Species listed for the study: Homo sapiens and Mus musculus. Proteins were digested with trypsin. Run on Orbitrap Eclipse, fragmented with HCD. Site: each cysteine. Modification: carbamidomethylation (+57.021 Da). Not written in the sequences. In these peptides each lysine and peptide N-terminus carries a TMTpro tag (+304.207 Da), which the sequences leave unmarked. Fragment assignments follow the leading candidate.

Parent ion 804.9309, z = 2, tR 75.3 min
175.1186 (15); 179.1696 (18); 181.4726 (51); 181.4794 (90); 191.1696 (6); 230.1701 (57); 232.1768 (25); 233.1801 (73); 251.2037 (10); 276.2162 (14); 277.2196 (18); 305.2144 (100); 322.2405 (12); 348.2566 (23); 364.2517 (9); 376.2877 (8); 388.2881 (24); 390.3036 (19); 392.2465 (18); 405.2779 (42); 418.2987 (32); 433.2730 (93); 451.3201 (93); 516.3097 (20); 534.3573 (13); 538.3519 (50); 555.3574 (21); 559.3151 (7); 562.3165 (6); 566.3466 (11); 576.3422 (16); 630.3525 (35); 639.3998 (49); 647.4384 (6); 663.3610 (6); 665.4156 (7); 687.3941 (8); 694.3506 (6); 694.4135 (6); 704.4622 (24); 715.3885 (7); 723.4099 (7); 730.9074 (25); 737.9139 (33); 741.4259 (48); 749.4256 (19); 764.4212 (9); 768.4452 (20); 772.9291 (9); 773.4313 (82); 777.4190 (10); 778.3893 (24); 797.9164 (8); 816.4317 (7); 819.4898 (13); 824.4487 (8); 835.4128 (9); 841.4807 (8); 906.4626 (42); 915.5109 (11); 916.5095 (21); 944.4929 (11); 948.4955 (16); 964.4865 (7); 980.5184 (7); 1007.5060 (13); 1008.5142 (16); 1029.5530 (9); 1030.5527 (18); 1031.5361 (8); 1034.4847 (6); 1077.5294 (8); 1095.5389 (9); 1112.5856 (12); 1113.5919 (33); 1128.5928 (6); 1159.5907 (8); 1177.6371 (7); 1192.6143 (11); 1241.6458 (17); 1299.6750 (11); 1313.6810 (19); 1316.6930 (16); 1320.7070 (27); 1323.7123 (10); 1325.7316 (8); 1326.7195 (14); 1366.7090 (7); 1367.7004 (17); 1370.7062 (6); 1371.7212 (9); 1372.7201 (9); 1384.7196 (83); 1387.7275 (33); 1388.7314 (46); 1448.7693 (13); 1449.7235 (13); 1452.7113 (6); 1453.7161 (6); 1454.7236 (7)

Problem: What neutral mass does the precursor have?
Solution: That works out to 1607.847 Da: (m/z − 1.00728) × 2.

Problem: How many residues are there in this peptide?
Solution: It contains 8 residues.

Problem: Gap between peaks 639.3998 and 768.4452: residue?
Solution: The gap is 129.0454, which matches glutamate (E), residue mass 129.0426.

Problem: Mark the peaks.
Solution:
451.3201	y1
538.3519	y2
639.3998	y3
768.4452	y4
915.5109	y5
1029.5530	y6
433.2730	b1
694.3506	b3
1112.5856	y7-CH4SO
516.3097	b2-CH4SO
630.3525	b3-CH4SO
777.4190	b4-CH4SO
906.4626	b5-CH4SO
1007.5060	b6-CH4SO
405.2779	a1
772.9291	precursor-CH4SO^2
305.2144	tag ion

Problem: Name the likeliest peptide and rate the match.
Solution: QM(ox)NFETSK
Match confidence: 99%
Lower-ranked matches: none found

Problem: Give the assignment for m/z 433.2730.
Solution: It is b1 at m/z 433.2730: the first residue (Q), charge 1+.

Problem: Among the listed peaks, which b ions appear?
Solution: b1 and b3.

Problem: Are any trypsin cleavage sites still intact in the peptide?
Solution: There are none.